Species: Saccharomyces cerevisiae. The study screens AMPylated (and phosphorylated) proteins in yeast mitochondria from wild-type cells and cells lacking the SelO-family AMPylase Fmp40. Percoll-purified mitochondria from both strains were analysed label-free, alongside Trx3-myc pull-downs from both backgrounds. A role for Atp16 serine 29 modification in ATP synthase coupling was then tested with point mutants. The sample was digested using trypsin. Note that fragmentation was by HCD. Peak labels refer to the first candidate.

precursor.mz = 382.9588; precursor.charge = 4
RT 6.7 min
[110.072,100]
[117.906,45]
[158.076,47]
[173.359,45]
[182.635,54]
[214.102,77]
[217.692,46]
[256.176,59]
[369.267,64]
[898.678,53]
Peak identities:
b2 +RV	256.176
b3 +I	369.267
Candidate sequences:
1. RVISPEEDAQTRK, probability 60%
Neutral mass: 1527.806 Da